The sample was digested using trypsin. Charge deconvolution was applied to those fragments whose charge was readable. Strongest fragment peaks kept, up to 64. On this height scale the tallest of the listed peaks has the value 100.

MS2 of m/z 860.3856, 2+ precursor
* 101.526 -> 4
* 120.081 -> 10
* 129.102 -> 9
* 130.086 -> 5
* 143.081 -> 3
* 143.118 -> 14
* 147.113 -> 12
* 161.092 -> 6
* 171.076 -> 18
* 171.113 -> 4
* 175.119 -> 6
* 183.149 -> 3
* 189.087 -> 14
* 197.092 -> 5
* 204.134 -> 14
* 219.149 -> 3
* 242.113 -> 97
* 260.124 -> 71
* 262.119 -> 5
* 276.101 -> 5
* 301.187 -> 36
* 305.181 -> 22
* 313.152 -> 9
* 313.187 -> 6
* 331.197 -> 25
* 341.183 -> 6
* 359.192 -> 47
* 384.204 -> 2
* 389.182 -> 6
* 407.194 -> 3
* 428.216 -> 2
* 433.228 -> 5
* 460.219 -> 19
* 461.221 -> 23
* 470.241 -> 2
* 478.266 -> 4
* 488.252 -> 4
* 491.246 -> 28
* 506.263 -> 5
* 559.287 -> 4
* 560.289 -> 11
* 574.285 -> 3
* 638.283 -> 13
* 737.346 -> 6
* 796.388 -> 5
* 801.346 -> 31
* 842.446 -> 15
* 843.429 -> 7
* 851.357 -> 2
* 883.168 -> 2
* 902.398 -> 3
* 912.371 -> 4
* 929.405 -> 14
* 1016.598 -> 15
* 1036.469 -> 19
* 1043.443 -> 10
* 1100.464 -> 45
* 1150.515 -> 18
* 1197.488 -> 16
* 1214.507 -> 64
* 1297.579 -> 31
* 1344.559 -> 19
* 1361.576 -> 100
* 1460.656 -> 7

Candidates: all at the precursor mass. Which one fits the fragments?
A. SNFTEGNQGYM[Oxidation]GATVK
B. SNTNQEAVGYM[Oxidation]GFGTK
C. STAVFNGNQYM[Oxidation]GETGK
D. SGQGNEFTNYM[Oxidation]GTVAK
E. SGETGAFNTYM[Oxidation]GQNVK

C, i.e. STAVFNGNQYM[Oxidation]GETGK.

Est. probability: 99%
Identified fragments: [(1361.576, "y12"), (242.113, "b3-H2O"), (260.124, "b3"), (1214.507, "y11"), (359.192, "b4"), (1100.464, "y10"), (801.346, "y7"), (1297.579, "y12-CH4SO"), (491.246, "y5"), (331.197, "a4"), (305.181, "y3"), (1036.469, "y10-CH4SO"), (1344.559, "y12-NH3"), (171.076, "b2-H2O"), (1150.515, "y11-CH4SO"), (1197.488, "y11-NH3"), (189.087, "b2"), (204.134, "y2"), (143.118, "int. AV-CO"), (929.405, "y8"), (638.283, "y6"), (147.113, "y1"), (1043.443, "y9"), (120.081, "immonium F"), (129.102, "y1-H2O"), (1460.656, "y13"), (161.092, "a2"), (737.346, "y7-CH4SO"), (341.183, "b4-H2O"), (506.263, "b5"), (130.086, "y1-NH3"), (262.119, "int. FN"), (912.371, "y8-NH3"), (171.113, "int. AV"), (478.266, "a5"), (488.252, "b5-H2O"), (574.285, "y6-CH4SO"), (902.398, "b9-NH3")]